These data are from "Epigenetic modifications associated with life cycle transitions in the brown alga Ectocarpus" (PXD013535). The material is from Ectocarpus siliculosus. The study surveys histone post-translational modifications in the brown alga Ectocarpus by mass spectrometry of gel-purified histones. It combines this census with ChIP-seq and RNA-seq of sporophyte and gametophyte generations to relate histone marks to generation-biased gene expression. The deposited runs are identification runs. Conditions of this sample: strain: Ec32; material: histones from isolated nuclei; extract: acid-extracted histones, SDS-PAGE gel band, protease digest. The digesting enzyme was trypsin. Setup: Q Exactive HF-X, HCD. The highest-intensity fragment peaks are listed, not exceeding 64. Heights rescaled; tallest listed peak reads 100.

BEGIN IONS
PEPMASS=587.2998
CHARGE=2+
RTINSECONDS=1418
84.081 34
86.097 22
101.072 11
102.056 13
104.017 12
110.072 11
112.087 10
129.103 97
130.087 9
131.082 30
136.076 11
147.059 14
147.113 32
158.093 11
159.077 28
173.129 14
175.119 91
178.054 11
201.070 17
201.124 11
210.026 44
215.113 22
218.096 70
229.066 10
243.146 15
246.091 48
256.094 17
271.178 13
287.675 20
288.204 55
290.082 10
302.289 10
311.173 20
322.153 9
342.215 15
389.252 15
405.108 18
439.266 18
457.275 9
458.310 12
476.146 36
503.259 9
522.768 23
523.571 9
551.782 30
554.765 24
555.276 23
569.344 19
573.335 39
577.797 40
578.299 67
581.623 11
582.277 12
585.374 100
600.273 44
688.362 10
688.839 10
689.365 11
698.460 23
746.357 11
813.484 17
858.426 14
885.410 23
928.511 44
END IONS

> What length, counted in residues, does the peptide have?
Number of residues: 10.

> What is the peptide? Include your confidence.
AC[Propionamide]DDIPVNKK (90%)

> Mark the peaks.
585.374 → y5
129.103 → y1-H2O
218.096 → a2
578.299 → p-H2O^2
246.091 → b2
928.511 → y8
476.146 → b4
84.081 → imm(K-NH3)
147.113 → y1
551.782 → y9^2
698.460 → y6
86.097 → imm(L/I)
311.173 → int PVN
439.266 → int PVNK
405.108 → int C[Propionamide]DD
813.484 → y7
389.252 → y3
342.215 → int VNK
130.087 → y1-NH3

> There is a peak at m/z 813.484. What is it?
m/z: 813.484 | Ion: y7 | Description: the last 7 residues (DIPVNKK), charge 1+

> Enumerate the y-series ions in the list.
y1, y3, y5, y6, y7, y8 and y9.

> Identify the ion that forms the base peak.
Ion: y5. m/z: 585.374. Corresponds to the last 5 residues (PVNKK), charge 1+.

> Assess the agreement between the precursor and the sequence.
Calculated m/z 587.3003 implies an error of -0.8 ppm.